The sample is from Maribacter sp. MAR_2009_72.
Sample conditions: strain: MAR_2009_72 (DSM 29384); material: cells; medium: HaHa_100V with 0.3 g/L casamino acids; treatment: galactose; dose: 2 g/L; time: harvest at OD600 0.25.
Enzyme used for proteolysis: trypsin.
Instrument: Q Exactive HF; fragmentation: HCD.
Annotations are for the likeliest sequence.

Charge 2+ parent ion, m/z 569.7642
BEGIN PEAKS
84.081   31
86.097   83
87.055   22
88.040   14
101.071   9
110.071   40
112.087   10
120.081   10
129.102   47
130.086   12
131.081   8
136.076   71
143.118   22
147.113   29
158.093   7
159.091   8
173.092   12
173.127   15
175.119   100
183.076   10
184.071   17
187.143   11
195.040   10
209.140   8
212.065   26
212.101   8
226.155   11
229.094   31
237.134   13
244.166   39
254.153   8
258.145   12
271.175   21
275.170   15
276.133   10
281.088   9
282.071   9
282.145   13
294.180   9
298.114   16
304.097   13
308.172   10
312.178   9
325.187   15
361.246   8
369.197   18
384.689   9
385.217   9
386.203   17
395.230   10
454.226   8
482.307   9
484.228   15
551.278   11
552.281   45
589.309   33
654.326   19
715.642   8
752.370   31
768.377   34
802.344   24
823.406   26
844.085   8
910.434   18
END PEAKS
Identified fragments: 147.113 = y1 +K, 275.170 = y2 +Q, 589.309 = y4 +WQ, 752.370 = y5 +Y, 823.406 = y6 +A, 910.434 = y7 +S, 229.094 = b2 +NN, 129.102 = y1-H2O, 130.086 = y1-NH3, 258.145 = y2-NH3, 385.217 = y3-H2O, 386.203 = y3-NH3, 212.065 = b2-NH3, 298.114 = b3-H2O, 87.055 = a1, 84.081 = immonium K-NH3, 101.071 = immonium Q, 136.076 = immonium Y, 159.091 = immonium W
Sequences that fit:
1. NNSAYWQQK (fairly confident)
Elemental formula: C50H71N15O16
Calculated mass: 1137.5203 Da
Mass error: -5.7 ppm
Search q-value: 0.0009
Measured neutral mass: 1137.514 Da